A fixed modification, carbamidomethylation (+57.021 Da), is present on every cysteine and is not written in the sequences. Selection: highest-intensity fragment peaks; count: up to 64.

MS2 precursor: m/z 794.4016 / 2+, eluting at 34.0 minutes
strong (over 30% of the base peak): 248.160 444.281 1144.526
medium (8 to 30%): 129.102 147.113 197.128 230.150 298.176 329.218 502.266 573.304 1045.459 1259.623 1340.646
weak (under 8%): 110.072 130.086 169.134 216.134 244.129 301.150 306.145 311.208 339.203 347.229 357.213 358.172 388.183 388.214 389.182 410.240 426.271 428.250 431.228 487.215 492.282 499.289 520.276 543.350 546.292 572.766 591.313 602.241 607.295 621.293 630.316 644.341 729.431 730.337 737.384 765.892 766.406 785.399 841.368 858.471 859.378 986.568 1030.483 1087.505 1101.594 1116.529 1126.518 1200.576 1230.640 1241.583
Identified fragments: 129.102 = y1-H2O; 130.086 = y1-NH3; 147.113 = y1; 169.134 = internal VP-CO; 197.128 = internal VP; 216.134 = internal DK-CO; 230.150 = y2-H2O; 244.129 = internal DK; 248.160 = y2; 298.176 = internal PVT; 329.218 = y3-H2O; 347.229 = y3; 358.172 = b2; 426.271 = y4-H2O; 444.281 = y4; 487.215 = b3; 543.350 = y5; 572.766 = b8(2+); 602.241 = b4; 621.293 = b9(2+); 729.431 = y6; 730.337 = b5; 785.399 = prec-H2O(2+); 841.368 = b6-H2O; 858.471 = y7; 859.378 = b6; 986.568 = y8; 1045.459 = b7; 1101.594 = y9; 1116.529 = a8; 1126.518 = b8-H2O; 1144.526 = b8; 1230.640 = y10; 1241.583 = b9; 1340.646 = b10
Shortlist: {"K(gg)DEDKEWVPVTK": "secure, 99%"}
Elemental formula: C70H110N18O24
Precursor mass error: -3.4 ppm
Share of listed intensity explained: 74%
Species: Phaffia rhodozyma
Order taken from the database: K1-D2

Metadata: Organism of origin: Phaffia rhodozyma. Sample conditions: strain: CBS 6938; genotype: wild type; material: cells; time: 12 h culture; extract: K-ε-GG ubiquitin remnant peptide enrichment. Enzymatic digestion was performed using trypsin. Instrument: Q Exactive HF-X (fragmentation by HCD).